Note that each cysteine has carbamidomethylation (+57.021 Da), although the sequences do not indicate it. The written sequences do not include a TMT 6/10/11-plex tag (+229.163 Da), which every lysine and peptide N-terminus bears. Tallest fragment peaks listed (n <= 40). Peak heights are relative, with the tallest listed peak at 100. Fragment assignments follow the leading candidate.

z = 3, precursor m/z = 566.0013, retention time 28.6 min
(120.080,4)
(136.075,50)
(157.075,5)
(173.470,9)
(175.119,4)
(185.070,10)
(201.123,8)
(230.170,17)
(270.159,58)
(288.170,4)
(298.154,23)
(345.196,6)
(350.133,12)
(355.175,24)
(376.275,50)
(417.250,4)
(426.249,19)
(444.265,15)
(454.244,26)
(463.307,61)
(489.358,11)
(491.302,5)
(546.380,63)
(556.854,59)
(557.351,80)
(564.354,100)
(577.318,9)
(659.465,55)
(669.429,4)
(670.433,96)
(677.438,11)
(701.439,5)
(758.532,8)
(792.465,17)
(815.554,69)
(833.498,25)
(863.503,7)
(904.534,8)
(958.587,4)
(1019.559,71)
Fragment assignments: [(376.28, "y1"), (463.31, "y2"), (564.35, "y3"), (677.44, "y4"), (792.47, "y5"), (863.50, "y6"), (345.20, "b1"), (444.27, "b2"), (557.35, "b3"), (670.43, "b4"), (833.50, "b5"), (904.53, "b6"), (1019.56, "b7"), (350.13, "int(YAD)"), (136.08, "immonium Y"), (230.17, "whole tag")]
Possible sequences: {"DVILYADITSK": "very high"}
Precursor mass error: -2.3 ppm; Matched intensity: 56%; Backbone bonds with an ion: 10 of 10; From protein: UDP-glucose-glycoprotein glucosyltransferase-like protein (CTHT_0048990, G0SB58); Order not fixed by the main ion series: none

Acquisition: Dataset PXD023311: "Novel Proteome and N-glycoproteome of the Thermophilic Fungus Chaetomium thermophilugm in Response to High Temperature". Sampled organism(s): Thermochaetoides thermophila. Conditions of this sample: strain: CGMCC 3.17990; material: mycelium; medium: CCM medium; time: 3 days growth; temperature: 30, 50 and 55 °C mixed in one TMT set; fraction: 4. Proteins were subjected to digestion with trypsin. Fragment spectra were generated by HCD and measured on Q Exactive Plus.